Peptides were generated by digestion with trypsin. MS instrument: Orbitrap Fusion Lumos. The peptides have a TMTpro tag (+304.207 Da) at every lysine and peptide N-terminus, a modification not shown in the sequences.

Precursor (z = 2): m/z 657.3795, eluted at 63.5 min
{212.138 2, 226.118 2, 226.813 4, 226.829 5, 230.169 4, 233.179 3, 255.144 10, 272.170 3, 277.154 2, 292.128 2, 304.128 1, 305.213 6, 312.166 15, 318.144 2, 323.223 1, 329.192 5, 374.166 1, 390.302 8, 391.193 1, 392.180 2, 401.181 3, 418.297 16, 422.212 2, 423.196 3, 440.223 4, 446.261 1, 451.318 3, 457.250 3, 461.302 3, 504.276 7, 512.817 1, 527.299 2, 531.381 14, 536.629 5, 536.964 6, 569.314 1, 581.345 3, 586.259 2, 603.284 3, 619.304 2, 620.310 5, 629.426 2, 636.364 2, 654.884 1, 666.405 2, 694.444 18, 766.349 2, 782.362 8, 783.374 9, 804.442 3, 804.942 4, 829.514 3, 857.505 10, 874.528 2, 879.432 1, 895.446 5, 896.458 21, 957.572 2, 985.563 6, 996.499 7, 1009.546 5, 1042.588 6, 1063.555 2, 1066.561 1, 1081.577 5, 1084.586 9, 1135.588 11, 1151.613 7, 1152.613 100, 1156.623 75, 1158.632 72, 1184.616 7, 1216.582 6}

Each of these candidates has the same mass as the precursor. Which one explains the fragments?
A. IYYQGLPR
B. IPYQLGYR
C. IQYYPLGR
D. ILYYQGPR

Selected: D, ILYYQGPR.

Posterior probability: 99%
Assignments: y2-17 255.144; y2 272.170; intact tag 305.213; y3-17 312.166; y3 329.192; a1 390.302; b1 418.297; y4-17 440.223; y4 457.250; b2 531.381; y5-17 603.284; y5 620.310; b3 694.444; y6-17 766.349; y6 783.374; a4 829.514; b4 857.505; y7-17 879.432; y7 896.458; a5 957.572; b5 985.563; b6 1042.588